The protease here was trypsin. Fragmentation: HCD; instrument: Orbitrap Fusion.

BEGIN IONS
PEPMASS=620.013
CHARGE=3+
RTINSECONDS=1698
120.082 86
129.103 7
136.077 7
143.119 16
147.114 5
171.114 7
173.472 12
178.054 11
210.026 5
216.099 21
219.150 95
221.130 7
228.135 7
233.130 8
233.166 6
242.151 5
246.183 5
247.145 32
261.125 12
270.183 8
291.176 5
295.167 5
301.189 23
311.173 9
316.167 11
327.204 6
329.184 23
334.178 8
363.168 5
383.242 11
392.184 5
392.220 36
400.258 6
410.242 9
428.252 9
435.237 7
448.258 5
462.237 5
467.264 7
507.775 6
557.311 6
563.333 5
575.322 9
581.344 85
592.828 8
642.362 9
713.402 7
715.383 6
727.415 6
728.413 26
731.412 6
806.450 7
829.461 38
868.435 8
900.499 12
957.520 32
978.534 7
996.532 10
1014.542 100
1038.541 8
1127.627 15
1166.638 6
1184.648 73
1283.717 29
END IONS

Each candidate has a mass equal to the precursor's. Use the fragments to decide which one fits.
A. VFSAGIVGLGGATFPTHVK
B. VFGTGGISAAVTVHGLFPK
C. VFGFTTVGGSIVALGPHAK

Choice A, VFSAGIVGLGGATFPTHVK.

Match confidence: almost certain
Ion assignments: 120.082 = immonium F, 129.103 = y1-H2O, 143.119 = internal GI-CO, 147.114 = y1, 171.114 = internal GI, 216.099 = internal SAG, 219.150 = a2, 228.135 = internal GLG, 242.151 = internal AGI, 246.183 = y2, 247.145 = b2, 270.183 = internal GIV, 291.176 = y5++, 316.167 = b3-H2O, 327.204 = internal GIVG, 329.184 = internal SAGI, 334.178 = b3, 363.168 = internal FSAG, 383.242 = y3, 435.237 = internal PTHV, 462.237 = b5, 467.264 = y4-NH3, 507.775 = y10++, 557.311 = b6-H2O, 563.333 = y5-H2O, 575.322 = b6, 581.344 = y5, 592.828 = y12++, 642.362 = y13++, 713.402 = b8-H2O, 727.415 = y15++, 728.413 = y6, 731.412 = b8, 806.450 = y17++, 829.461 = y7, 900.499 = y8, 957.520 = y9, 996.532 = y10-H2O, 1014.542 = y10, 1127.627 = y11, 1166.638 = y12-H2O, 1184.648 = y12, 1283.717 = y13